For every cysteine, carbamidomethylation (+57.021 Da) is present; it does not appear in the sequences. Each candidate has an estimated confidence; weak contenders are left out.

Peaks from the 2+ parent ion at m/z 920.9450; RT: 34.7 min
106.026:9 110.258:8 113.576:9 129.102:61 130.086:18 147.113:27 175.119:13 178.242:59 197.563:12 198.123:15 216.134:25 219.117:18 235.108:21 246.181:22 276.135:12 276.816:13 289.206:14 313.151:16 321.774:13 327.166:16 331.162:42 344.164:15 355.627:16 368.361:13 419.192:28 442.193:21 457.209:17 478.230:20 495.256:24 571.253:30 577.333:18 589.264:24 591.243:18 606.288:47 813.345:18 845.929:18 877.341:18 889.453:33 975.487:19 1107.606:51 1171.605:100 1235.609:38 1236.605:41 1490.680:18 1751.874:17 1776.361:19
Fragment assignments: y1+ 147.113, y2+ 246.181, y5+ 577.333, y11+ 1235.609, b2+ 216.134, b3+ 331.162, b4+ 478.230, b5+ 606.288, y1-H2O+ 129.102, y1-NH3+ 130.086, y9-CH4SO+ 975.487, y11-CH4SO+ 1171.605, b2-H2O+ 198.123, b3-H2O+ 313.151, b5-NH3+ 589.264, PVM[Oxidation] internal 344.164, y11+ M+1 1236.605
Rank 1: SKDFQPVM[Oxidation]DEAM[Oxidation]ALVK
Reliability: high, 90%
Runners-up: none in contention
Formula: C79H129N19O27S2 | Mass error: +0.4 ppm | Share of listed intensity explained: 49% | Backbone bonds with an ion: 7 of 15 | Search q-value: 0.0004 | Protein's organism: Prevotella intermedia | Order taken from the database: S1-K2, P6-A11, M12-L14

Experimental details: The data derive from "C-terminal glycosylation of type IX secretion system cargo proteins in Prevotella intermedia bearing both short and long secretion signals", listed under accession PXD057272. The analysed material came from Prevotella intermedia ATCC 25611 = DSM 20706. Experimental condition: strain: ATCC 25611; medium: brain-heart infusion and tryptic soy broth with hemin, vitamin K and cysteine; time: 24 h growth. Peptides were generated by digestion with trypsin. Spectra were acquired on Orbitrap Fusion Lumos.